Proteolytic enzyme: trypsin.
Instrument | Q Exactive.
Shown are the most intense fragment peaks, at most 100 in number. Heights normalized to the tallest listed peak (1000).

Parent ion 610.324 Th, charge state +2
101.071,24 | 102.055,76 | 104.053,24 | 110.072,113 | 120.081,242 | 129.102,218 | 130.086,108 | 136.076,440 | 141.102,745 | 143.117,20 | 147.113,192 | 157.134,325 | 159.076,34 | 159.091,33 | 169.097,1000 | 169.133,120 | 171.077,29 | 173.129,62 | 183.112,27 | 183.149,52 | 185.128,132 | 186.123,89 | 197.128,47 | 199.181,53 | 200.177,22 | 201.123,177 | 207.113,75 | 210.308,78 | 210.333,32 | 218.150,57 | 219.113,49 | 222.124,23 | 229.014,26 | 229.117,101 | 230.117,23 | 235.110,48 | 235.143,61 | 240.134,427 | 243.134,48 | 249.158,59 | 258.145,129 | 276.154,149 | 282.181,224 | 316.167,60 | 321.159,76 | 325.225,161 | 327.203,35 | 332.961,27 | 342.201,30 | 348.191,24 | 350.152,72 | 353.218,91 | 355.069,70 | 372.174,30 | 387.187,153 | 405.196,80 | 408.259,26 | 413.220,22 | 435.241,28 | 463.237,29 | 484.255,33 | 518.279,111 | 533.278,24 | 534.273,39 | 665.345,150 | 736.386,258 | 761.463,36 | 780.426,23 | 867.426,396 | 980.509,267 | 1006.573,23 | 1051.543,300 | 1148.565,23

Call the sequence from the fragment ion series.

Charge 2+ and m/z 610.324 put the neutral mass of the precursor at 1218.633 Da.

Starting from water plus a proton (19.018), the y series reads from the C-terminus:
y1 147.113: +128.095 = K
y2 276.154: +129.041 = E
y3 405.196: +129.042 = E
y4 518.279: +113.083 = L/I
y5 665.345: +147.066 = F
y6 736.386: +71.041 = A
y7 867.426: +131.040 = M
y8 980.509: +113.083 = L/I
y9 1051.543: +71.034 = A
Last y ion to whole peptide (MH+): 168.10 = a gap that fits A + P (order open)

b fragments, read from the N-terminus, starting with one proton (1.007):
b2 169.097: +168.090 = a gap that fits A + P (order open)
b3 240.134: +71.037 = A
b4 353.218: +113.084 = L/I
b5 484.255: +131.037 = M

The steps fix <gap 168.090>ALMAFLEEK, where a mass stands for residues that they leave open. I and L are not distinguished.

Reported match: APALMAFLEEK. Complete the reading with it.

168.090: AP, 168.090 by calculation
The whole peptide comes to 1218.632 Da, against 1218.633 measured.

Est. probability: 0.99
Peaks accounted for: E immonium (102.055) | M immonium (104.053) | F immonium (120.081) | y1-H2O (129.102) | y1-NH3 (130.086) | a2 (141.102) | y1 (147.113) | internal AL-CO (157.134) | b2 (169.097) | internal AL (185.128) | internal AF (219.113) | b3-H2O (222.124) | b3 (240.134) | internal LE (243.134) | y2-H2O (258.145) | y2 (276.154) | internal PAL (282.181) | internal ALM (316.167) | a4 (325.225) | internal MAF (350.152) | b4 (353.218) | internal LEE (372.174) | y3-H2O (387.187) | y3 (405.196) | internal PALM (413.220) | internal LMAF (463.237) | b5 (484.255) | y4 (518.279) | y5 (665.345) | y6 (736.386) | y7 (867.426) | y8 (980.509) | y9 (1051.543)